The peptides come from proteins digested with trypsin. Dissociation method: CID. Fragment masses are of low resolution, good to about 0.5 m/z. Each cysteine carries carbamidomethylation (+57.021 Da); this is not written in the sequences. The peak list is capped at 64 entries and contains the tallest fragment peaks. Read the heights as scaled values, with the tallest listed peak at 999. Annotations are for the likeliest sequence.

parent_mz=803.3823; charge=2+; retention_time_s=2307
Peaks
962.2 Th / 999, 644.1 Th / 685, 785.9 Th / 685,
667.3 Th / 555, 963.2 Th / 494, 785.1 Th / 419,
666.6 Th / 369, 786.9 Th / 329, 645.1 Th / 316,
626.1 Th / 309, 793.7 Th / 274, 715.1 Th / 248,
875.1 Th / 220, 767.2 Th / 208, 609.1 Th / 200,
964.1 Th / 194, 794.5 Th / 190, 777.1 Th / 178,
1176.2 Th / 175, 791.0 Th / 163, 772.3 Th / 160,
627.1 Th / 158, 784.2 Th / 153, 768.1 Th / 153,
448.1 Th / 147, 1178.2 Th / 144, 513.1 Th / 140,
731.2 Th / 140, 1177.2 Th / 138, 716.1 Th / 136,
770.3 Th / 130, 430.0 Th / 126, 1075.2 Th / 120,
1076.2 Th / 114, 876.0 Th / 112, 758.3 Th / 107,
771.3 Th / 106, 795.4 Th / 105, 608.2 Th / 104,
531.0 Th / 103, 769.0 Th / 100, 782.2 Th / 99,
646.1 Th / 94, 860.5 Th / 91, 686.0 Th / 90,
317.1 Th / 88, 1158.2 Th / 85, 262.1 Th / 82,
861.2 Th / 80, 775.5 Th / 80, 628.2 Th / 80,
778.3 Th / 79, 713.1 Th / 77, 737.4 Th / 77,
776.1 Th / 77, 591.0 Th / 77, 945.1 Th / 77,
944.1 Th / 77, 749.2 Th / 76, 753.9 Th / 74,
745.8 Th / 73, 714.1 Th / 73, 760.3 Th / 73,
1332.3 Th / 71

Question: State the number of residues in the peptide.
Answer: Number of residues: 15.

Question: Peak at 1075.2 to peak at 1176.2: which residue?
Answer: gap=101.0; residue=threonine (T); residue mass=101.0

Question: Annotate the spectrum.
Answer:
262.1 y2+ +SR
448.1 y4+ +GE
715.1 y7+ +APV
875.1 y8+ +C
1075.2 y10+ +IS
1176.2 y11+ +T
430.0 b4+
531.0 b5+ +T
731.2 b7+ +IS
513.1 b5-H2O+
626.1 b6-H2O+
713.1 b7-H2O+
644.1 y6+ or b6+
962.2 y9+ or b9+
716.1 y7+ isotope
876.0 y8+ isotope
1177.2 y11+ isotope

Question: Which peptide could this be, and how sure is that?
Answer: NSDITISCAPVGESR
Conf.: confident, 99%

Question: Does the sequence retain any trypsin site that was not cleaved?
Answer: Count: 0.

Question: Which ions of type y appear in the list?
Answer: y2, y4, y7, y8, y10 and y11.

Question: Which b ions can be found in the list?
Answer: b4, b5 and b7.